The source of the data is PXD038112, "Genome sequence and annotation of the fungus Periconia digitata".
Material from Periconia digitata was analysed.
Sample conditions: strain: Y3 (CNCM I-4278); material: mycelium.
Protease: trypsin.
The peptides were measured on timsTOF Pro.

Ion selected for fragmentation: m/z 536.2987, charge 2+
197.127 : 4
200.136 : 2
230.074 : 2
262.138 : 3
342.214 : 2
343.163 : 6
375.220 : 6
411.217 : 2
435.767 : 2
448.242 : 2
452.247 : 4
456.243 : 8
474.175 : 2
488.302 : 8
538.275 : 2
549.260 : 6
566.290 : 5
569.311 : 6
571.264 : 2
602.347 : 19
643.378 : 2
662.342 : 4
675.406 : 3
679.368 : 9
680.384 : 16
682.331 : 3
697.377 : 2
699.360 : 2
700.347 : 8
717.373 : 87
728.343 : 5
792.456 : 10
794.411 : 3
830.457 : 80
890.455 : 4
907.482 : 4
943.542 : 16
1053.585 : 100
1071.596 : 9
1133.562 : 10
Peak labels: [(262.138, "y2 +DK"), (375.220, "y3 +L"), (488.302, "y4 +L"), (602.347, "y5 +N"), (717.373, "y6 +D"), (830.457, "y7 +I"), (943.542, "y8 +L"), (697.377, "b6"), (699.360, "y6-H2O"), (700.347, "y6-NH3"), (452.247, "b4-H2O"), (566.290, "b5-H2O"), (679.368, "b6-H2O"), (792.456, "b7-H2O"), (907.482, "b8-H2O"), (1071.596, "prec"), (230.074, "int. DN"), (456.243, "int. LIDN")]
Best hit: QLIDNLLDK
Match confidence: confident, 99%
Mods: none | Precursor mass error: -13.4 ppm | Matched intensity: 60% | Cleavages seen: 7 of 8 | From protein: Phosphoglycerate kinase (PDIGIT_LOCUS637, A0A9W4U2F6) | Position in protein: 222-230 | Species: Periconia digitata | Neutral mass: 1070.583 Da | Residues the ladder does not order: D8-K9